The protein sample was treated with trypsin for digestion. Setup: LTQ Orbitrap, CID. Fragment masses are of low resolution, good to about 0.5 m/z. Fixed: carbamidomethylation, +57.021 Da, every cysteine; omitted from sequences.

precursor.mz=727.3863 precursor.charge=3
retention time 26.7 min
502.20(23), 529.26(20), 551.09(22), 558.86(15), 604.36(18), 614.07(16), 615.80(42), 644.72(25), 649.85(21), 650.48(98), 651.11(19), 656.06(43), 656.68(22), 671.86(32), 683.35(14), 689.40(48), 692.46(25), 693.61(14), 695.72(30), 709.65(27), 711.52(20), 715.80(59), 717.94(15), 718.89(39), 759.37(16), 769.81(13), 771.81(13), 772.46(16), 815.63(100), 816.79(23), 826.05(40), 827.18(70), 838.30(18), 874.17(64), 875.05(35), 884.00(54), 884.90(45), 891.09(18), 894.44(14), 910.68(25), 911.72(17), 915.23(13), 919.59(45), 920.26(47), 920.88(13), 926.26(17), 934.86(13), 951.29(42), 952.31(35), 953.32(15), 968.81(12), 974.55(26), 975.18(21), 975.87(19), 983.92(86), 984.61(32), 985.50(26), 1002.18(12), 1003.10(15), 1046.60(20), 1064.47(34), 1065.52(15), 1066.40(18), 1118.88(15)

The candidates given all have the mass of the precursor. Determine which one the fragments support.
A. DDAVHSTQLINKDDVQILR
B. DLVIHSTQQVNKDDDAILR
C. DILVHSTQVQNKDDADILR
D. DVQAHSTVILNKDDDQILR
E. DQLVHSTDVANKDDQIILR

D: DVQAHSTVILNKDDDQILR. Counting the matched b and y ions gives 6 for A, 2 for B, 3 for C, 21 for D and 4 for E.

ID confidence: 99%
Annotation: 529.26 -> y4; 551.09 -> b5; 558.86 -> y9²⁺; 615.80 -> y10²⁺; 656.06 -> y17³⁺; 671.86 -> y11²⁺; 711.52 -> b13²⁺; 759.37 -> y6; 771.81 -> y13²⁺; 815.63 -> y14²⁺; 826.05 -> b15²⁺; 838.30 -> b8; 874.17 -> y7; 875.05 -> y7 isotope; 884.00 -> y15²⁺; 919.59 -> y16²⁺; 951.29 -> b9; 983.92 -> y17²⁺; 1002.18 -> y8; 1064.47 -> b10; 1065.52 -> b10 isotope